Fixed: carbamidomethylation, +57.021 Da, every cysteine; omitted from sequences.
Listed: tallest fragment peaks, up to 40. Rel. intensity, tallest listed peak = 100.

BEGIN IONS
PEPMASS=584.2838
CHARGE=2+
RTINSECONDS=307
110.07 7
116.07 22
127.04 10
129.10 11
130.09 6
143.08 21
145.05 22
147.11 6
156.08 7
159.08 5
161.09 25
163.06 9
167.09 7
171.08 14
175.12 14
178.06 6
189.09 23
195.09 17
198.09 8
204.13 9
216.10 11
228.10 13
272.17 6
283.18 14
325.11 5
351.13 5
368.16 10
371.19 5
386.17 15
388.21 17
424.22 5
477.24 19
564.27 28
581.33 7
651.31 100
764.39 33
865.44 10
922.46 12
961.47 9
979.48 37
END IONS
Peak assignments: y1 +R at 175.12, y5 at 477.24, y6 +S at 564.27, y7 +S at 651.31, y8 +I at 764.39, y9 +T at 865.44, y10 +G at 922.46, y11 +G at 979.48, b2 +ST at 189.09, y9-18^2+ at 424.22, y11-18 at 961.47, b2-18 at 171.08, b3-18 at 228.10, b5-18 at 386.17, a2 at 161.09, internal TG at 159.08, internal TGG-18 at 198.09, internal TGG at 216.10
Ranking:
  STGGTISSGGSTR [0.99]
Modified residues: none | Molecular formula: C44H78N16O21 | Intensity explained: 62% | Cleavages seen: 8 of 12 | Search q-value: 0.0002 | Taxon: Chlamydomonas reinhardtii | Observed mass: 1166.553 Da

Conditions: The sample was taken from Chlamydomonas reinhardtii. Proteins were digested with trypsin. Peptides were fragmented with HCD and the spectra were recorded on Q Exactive HF.